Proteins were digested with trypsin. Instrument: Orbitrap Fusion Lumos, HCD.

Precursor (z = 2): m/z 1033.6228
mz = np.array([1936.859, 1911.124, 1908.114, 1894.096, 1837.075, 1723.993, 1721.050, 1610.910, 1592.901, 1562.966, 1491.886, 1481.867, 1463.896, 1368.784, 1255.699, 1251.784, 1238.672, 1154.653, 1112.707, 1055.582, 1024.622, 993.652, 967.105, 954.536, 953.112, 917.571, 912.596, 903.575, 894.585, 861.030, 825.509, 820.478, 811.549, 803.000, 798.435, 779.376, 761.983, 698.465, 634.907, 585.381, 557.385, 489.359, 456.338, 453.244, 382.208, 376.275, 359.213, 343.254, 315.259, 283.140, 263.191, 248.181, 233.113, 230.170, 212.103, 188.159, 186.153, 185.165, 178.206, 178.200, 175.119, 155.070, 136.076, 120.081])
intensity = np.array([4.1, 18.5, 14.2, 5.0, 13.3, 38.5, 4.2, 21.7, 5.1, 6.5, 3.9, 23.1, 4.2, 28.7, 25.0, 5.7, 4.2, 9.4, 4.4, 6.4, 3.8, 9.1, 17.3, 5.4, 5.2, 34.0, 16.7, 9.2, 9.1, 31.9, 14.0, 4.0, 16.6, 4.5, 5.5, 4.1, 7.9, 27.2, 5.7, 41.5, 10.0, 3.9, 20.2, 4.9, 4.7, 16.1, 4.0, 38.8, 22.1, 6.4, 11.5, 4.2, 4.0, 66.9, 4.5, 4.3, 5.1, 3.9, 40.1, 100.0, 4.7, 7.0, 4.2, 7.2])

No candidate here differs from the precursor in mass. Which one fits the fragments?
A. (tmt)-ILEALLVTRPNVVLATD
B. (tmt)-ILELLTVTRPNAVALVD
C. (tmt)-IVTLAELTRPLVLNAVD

B fits best. Per candidate, the matched b and y ions number 7 for A, 23 for B and 5 for C.

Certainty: firm
Fragment ions: y2 at 233.113; y8 at 798.435; y9 at 954.536; y10 at 1055.582; y11 at 1154.653; y12 at 1255.699; y13 at 1368.784; y14 at 1481.867; y15 at 1610.910; y16 at 1723.993; b1 at 343.254; b2 at 456.338; b3 at 585.381; b4 at 698.465; b5 at 811.549; b6 at 912.596; b8 at 1112.707; b9^2 at 634.907; b13^2 at 825.509; b14 at 1721.050; b14^2 at 861.030; b15^2 at 917.571; b16^2 at 967.105; y12-NH3 at 1238.672; y15-H2O at 1592.901; b6-H2O at 894.585; b7-H2O at 993.652; b9-NH3 at 1251.784; a1 at 315.259; a3 at 557.385; precursor-H2O^2 at 1024.622; PN internal at 212.103; PNA internal at 283.140; PNAV internal at 382.208; PNAVA internal at 453.244; cleaved tag at 230.170